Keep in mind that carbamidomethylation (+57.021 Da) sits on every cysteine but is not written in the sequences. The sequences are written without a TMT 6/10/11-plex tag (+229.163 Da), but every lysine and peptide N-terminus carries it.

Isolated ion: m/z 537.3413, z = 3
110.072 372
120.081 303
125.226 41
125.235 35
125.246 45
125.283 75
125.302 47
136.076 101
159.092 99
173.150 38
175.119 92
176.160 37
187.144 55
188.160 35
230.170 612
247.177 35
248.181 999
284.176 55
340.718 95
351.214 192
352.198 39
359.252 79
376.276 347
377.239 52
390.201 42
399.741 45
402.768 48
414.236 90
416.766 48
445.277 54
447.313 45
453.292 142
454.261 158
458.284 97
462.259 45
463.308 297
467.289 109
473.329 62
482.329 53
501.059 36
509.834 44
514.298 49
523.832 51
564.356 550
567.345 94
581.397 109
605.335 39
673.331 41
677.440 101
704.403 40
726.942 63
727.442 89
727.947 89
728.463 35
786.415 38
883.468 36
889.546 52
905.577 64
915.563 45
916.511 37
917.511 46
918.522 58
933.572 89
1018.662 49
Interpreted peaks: 376.276 y1 +K, 463.308 y2 +S, 564.356 y3 +T, 677.440 y4 +I, 416.766 b5++, 933.572 b6 +T, 467.289 b6++, 523.832 b7++ +I, 359.252 y1-NH3, 482.329 b2-NH3, 581.397 b3-NH3, 728.463 b4-NH3, 915.563 b6-H2O, 458.284 b6-H2O++, 905.577 a6, 120.081 Imm-F, 230.170 whole tag
Best match: RLVFSTITSK - 0.99
Elemental formula: C68[13C]8H130N16[15N]2O19 | Monoisotopic mass: 1608.9969 Da | Intensity explained: 42% | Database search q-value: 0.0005 | Neutral mass: 1609.002 Da | Stretches of unproven order: R1-S5

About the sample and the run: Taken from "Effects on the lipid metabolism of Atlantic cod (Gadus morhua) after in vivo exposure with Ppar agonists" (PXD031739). Origin (species): Gadus morhua. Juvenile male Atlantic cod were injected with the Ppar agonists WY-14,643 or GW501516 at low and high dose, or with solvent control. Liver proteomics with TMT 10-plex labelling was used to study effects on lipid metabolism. The sample: material: liver. The protease used was trypsin. MS2 spectra: HCD, acquired on Q Exactive.